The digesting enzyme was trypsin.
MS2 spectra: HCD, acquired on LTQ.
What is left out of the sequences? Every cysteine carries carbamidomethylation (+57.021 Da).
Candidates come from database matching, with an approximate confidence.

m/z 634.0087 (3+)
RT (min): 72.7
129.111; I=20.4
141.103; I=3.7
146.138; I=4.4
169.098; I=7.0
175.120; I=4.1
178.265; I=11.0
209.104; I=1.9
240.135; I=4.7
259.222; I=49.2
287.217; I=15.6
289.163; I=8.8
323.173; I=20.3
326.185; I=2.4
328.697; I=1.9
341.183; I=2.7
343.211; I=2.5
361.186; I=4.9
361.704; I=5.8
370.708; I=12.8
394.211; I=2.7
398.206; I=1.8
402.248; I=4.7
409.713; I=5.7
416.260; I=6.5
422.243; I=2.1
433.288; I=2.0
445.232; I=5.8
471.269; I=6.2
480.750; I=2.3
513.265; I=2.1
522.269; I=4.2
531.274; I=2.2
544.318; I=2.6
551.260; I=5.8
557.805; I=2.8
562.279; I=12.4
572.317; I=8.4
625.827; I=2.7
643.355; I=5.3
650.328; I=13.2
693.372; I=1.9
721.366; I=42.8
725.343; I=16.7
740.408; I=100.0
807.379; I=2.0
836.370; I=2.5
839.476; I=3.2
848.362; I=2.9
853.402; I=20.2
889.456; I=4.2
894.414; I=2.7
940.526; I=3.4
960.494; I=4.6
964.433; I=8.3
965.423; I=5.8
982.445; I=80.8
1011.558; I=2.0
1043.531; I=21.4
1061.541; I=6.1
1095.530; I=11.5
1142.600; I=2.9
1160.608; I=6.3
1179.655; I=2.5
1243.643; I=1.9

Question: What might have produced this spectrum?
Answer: HAGEGVVAPAATVPATGAPAR (99%)

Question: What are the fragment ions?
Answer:
* 141.103 = int. AP-CO
* 169.098 = int. AP
* 175.120 = y1
* 209.104 = b2
* 240.135 = int. APA
* 326.185 = y3-NH3
* 341.183 = int. PAAT
* 343.211 = y3
* 361.186 = b8 2+
* 361.704 = y8-H2O 2+
* 370.708 = y8 2+
* 398.206 = int. PATGA
* 409.713 = b9 2+
* 445.232 = b10 2+
* 471.269 = y5
* 480.750 = b11 2+
* 522.269 = b12-H2O 2+
* 531.274 = b12 2+
* 551.260 = b6
* 572.317 = y6
* 643.355 = y7
* 650.328 = b7
* 693.372 = a8
* 721.366 = b8
* 740.408 = y8
* 839.476 = y9
* 889.456 = b10
* 940.526 = y10
* 960.494 = b11
* 1011.558 = y11
* 1043.531 = b12-H2O
* 1061.541 = b12
* 1142.600 = b13-H2O
* 1160.608 = b13
* 1179.655 = y13

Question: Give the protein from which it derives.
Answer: Ubiquinol oxidase polypeptide II (cyoA, Q2K023), residues 299 to 319.